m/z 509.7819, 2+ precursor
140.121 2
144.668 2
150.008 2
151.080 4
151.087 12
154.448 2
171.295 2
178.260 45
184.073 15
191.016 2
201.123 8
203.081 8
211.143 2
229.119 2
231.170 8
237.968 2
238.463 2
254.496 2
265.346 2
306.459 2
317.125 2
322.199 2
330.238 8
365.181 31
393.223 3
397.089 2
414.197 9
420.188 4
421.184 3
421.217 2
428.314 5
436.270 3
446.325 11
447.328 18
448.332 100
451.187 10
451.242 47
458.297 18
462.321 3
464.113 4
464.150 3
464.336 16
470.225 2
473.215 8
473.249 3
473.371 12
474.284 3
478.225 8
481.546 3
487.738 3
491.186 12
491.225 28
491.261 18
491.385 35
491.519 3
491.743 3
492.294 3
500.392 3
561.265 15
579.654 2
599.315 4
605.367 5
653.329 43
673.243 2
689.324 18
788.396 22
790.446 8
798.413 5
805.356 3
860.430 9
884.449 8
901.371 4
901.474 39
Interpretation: DIANFQVLV - very strong, 99%
Mods: none
Elemental formula: C47H75N11O14
Error: -0.2 ppm
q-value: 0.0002
Protein match: Solute carrier family 15 member 3 (SLC15A3, Q8IY34)
Residues: 306-314
Order not shown by the fragments: D1-I2, A3-N4
Explained peaks: y2 +LV = 231.170; y3 +V = 330.238; y4 +Q = 458.297; y5 +F = 605.367; y7 +AN = 790.446; b2 +DI = 229.119; b4 +AN = 414.197; b5 +F = 561.265; b6 +Q = 689.324; b7 +V = 788.396; b8 +L = 901.474; b8-NH3 = 884.449; a2 = 201.123

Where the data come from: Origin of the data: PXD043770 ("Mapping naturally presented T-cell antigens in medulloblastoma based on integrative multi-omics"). The sample originates from Homo sapiens. Experimental condition: material: brain tumor tissue; clinical group: medulloblastoma; extract: HLA class I immunoprecipitation (W6/32). No protease digestion was performed before the peptides were measured. Spectra were acquired by CID fragmentation; the instrument was Orbitrap Fusion Lumos.